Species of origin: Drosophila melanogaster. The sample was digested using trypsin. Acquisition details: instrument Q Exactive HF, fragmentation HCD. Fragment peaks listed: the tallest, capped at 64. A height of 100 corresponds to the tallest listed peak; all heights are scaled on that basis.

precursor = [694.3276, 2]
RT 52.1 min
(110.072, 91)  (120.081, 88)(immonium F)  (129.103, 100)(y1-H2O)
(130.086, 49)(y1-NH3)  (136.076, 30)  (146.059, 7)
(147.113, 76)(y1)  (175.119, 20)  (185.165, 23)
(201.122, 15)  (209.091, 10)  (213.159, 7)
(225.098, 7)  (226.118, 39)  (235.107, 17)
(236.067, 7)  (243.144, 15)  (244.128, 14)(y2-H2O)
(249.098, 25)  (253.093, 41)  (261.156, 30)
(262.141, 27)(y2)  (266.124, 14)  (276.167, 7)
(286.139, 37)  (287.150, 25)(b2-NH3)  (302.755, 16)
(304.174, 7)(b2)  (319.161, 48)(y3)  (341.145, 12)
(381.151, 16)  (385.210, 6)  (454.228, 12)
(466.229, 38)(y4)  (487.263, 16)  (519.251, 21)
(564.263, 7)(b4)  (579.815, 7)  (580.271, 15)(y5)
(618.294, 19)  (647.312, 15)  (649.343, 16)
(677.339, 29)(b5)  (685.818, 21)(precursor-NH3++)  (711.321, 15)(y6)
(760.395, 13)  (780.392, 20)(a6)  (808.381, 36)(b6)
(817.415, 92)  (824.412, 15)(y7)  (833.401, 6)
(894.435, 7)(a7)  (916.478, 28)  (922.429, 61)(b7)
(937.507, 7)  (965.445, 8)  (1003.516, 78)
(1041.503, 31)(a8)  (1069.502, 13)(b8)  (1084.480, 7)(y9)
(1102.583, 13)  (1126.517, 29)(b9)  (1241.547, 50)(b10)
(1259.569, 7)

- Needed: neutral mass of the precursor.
  Take the m/z, subtract 1.00728, multiply what remains by 2, and you get 1386.641 Da.

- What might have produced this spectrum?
  1. FREMLMNFGDK | 0.99
Probable co-eluting peptide: GDIVSVGLQGGETR (2+), giving y1 at 175.119 | y2 at 276.167 | b3 at 286.139 | b4 at 385.210 | y5 at 519.251 | y6 at 647.312 | y7 at 760.395 | y8 at 817.415 | y10 at 1003.516 | y11 at 1102.583